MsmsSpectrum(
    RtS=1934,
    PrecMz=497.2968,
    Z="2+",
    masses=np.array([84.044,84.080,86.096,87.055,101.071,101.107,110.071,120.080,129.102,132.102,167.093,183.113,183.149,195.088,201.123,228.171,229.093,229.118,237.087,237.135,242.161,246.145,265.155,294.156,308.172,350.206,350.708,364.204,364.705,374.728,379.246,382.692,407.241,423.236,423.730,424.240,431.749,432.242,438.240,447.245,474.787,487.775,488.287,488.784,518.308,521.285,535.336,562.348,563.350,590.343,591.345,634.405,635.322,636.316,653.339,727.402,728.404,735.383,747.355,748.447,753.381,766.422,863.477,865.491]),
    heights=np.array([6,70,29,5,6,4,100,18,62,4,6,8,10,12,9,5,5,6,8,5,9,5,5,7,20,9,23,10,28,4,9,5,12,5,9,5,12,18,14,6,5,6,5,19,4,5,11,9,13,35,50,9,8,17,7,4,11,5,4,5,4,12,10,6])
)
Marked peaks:
| m/z | ion |
|---|---|
| 132.102 | y1 +I |
| 246.145 | y2 +N |
| 653.339 | y6 |
| 766.422 | y7 +L |
| 865.491 | y8 +V |
| 228.171 | b2 +KV |
| 535.336 | b5 +LGH |
| 634.405 | b6 +V |
| 748.447 | b7 +N |
| 374.728 | b7 2+ |
| 431.749 | b8 2+ +N |
| 229.118 | y2-NH3 |
| 636.316 | y6-NH3 |
| 518.308 | b5-NH3 |
| 423.236 | b8-NH3 2+ |
| 101.107 | a1 |
| 488.287 | parent-H2O 2+ |
| 488.784 | parent-NH3 2+ |
| 294.156 | int GHV |
| 308.172 | int LGH |
| 407.241 | int VLGH |
| 84.080 | Imm-K-NH3 |
| 86.096 | Imm-L/I |
| 87.055 | Imm-N |
| 110.071 | Imm-H |
Peptide call: KVLGHVNNI (prob. 99%)
Modified residues: none | Chemical formula: C44H76N14O12 | Error: +2.3 ppm | Bonds covered: 7 of 8 | Neutral mass: 992.579 Da | Order not fixed by the main ion series: G4-H5

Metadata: Origin (species): Homo sapiens. Note that the peptides were measured with no protease digestion. MS2 spectra: HCD, acquired on Orbitrap Fusion.